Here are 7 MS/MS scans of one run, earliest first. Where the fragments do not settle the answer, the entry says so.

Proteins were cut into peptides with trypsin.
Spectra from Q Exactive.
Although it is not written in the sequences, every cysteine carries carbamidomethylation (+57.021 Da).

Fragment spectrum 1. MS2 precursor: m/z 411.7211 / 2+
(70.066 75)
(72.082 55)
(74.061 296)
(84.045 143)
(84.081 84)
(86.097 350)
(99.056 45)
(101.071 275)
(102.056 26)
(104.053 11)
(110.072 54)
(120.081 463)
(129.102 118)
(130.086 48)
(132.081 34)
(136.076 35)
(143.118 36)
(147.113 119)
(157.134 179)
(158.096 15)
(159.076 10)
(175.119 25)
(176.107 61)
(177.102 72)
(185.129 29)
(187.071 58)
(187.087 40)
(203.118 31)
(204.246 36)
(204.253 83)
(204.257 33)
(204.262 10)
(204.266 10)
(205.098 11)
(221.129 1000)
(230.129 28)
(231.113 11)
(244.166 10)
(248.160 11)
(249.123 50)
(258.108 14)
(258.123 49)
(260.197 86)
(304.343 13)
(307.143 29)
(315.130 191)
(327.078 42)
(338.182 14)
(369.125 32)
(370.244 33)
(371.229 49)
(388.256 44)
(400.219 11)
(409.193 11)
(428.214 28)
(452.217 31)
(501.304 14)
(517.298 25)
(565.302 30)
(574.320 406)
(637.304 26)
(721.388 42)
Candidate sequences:
- TFGEQLK 98%
Labelled peaks: [(147.113, "y1"), (260.197, "y2"), (388.256, "y3"), (517.298, "y4"), (574.320, "y5"), (721.388, "y6"), (249.123, "b2"), (129.102, "y1-H2O"), (130.086, "y1-NH3"), (370.244, "y3-H2O"), (371.229, "y3-NH3"), (231.113, "b2-H2O"), (74.061, "a1"), (221.129, "a2"), (159.076, "GE-CO internal"), (177.102, "FG-CO internal"), (187.071, "GE internal"), (205.098, "FG internal"), (258.108, "EQ internal"), (315.130, "GEQ internal"), (428.214, "GEQL internal"), (84.045, "immonium E-H2O"), (84.081, "immonium K-NH3"), (86.097, "immonium L/I"), (101.071, "immonium Q"), (102.056, "immonium E"), (120.081, "immonium F")]

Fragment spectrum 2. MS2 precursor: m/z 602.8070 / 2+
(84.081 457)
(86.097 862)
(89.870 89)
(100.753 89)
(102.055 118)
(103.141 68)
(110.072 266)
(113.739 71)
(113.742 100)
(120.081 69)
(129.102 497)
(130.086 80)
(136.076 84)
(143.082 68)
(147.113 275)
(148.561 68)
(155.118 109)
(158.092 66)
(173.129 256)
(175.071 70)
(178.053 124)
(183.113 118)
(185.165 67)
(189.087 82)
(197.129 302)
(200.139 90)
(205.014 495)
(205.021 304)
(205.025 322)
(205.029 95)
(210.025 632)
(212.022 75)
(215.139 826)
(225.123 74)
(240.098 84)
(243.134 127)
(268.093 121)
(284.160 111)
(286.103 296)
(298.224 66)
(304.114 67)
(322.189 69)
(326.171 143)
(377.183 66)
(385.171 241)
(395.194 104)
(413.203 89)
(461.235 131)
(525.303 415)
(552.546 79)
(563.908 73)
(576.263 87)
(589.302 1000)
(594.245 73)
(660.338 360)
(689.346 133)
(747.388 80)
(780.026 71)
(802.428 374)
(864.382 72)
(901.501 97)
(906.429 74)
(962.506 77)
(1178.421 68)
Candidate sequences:
- DSTVLLDGAGEK 98%
Labelled peaks: [(147.113, "y1"), (461.235, "y5"), (576.263, "y6"), (689.346, "y7"), (802.428, "y8"), (901.501, "y9"), (304.114, "b3"), (129.102, "y1-H2O"), (130.086, "y1-NH3"), (286.103, "b3-H2O"), (385.171, "b4-H2O"), (175.071, "a2"), (84.081, "immonium K-NH3"), (86.097, "immonium L/I"), (102.055, "immonium E")]

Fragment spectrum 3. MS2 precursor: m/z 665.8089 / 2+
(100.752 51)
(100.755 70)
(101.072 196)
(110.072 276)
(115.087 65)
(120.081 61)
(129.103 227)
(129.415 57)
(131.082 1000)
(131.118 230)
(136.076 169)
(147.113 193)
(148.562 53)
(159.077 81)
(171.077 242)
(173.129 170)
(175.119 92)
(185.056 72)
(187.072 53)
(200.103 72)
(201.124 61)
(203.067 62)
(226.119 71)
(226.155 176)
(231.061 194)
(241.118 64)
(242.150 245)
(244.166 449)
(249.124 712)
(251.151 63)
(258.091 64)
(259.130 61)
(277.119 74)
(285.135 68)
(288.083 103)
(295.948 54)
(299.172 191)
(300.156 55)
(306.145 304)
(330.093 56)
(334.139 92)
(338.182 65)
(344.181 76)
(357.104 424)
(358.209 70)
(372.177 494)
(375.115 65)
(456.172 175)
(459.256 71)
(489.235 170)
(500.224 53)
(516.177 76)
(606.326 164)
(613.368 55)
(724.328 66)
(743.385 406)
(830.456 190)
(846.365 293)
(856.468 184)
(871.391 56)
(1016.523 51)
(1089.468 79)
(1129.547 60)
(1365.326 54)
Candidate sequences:
- IQGWPECEPSK 60%
- IQGWPECESPK 15%
Labelled peaks (first sequence): [(147.113, "y1"), (846.365, "y7"), (1089.468, "y9"), (242.150, "b2"), (299.172, "b3"), (129.103, "y1-H2O"), (101.072, "immonium Q")]
Looks chimeric with: DDGSVIHFTNPK, 2+, precursor 665.33. Ions: b2 231.061, y2 244.166, b3 288.083, y3 358.209, b4 375.115, y4 459.256, y5 606.326, b7 724.328, y6 743.385, y7 856.468, b8 871.391

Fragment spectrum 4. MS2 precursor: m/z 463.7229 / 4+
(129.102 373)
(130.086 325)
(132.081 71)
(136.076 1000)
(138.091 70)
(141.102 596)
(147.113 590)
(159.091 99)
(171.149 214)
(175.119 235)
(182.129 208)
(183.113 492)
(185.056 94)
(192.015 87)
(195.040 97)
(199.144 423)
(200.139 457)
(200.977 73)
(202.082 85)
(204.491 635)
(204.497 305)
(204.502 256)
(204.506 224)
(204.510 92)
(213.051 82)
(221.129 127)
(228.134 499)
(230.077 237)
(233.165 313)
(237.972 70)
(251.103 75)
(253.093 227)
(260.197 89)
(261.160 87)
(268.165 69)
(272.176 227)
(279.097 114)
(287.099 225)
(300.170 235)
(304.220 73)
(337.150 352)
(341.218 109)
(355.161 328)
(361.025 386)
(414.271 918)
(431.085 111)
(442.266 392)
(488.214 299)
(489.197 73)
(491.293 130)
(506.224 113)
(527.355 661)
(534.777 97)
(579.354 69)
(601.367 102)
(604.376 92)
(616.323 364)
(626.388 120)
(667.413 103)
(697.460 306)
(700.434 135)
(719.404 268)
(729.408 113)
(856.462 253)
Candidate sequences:
- QVYDMFPDHDLTSRK 98%
Labelled peaks: [(147.113, "y1"), (491.293, "y4"), (604.376, "y5"), (719.404, "y6"), (856.462, "y7"), (534.777, "y9(2+)"), (228.134, "b2"), (506.224, "b4"), (129.102, "y1-H2O"), (130.086, "y1-NH3"), (488.214, "b4-H2O"), (489.197, "b4-NH3"), (200.139, "a2"), (136.076, "immonium Y")]
Looks chimeric with: DNGIIPGIK, 2+, precursor 463.77. Ions: b2 230.077, y2 260.197, b3 287.099, y4 414.271, y5 527.355, y7 697.460

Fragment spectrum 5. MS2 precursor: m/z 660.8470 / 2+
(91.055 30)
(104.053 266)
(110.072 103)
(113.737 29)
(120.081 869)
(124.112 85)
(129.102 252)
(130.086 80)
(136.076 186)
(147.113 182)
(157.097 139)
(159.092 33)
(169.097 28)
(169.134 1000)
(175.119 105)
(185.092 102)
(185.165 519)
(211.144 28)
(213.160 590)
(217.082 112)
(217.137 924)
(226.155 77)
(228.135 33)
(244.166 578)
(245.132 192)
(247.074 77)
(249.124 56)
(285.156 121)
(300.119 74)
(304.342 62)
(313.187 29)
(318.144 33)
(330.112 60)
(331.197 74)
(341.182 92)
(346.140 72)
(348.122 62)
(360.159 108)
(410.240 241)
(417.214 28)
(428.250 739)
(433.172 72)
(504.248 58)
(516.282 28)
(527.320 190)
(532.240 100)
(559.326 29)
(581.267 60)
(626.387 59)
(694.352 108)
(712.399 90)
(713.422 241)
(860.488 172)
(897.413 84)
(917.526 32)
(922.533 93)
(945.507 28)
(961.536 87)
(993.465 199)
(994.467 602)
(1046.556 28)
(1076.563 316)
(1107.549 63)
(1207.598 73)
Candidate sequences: none found

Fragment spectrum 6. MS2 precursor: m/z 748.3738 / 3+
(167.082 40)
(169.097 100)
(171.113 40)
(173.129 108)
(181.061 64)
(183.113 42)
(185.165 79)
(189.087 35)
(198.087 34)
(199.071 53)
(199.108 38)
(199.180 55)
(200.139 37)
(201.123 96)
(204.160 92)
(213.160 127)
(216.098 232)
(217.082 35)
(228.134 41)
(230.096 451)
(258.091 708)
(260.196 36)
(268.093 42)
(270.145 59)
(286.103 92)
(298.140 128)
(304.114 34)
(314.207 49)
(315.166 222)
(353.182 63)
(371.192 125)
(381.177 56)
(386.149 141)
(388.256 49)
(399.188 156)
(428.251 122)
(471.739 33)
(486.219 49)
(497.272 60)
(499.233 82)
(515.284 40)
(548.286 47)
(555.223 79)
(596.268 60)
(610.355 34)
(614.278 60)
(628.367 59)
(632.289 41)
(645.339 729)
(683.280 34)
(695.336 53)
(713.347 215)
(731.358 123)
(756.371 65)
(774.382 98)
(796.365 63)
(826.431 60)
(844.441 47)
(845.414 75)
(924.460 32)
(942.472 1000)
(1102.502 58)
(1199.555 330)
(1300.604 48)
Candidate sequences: no confident match

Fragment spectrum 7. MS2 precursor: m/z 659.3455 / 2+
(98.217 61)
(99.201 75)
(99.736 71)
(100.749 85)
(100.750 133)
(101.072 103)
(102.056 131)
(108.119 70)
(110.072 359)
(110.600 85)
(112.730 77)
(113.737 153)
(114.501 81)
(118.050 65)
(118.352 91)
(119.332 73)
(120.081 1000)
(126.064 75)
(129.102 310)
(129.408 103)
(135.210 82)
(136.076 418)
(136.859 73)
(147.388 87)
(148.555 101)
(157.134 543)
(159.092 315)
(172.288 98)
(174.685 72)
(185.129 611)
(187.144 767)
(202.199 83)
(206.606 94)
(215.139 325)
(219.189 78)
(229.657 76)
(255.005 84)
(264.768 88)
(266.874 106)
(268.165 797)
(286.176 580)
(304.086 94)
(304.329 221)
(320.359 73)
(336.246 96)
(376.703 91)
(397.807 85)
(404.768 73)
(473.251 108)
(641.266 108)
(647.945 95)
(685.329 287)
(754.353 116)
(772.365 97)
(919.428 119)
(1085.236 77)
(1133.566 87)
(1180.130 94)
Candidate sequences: unknown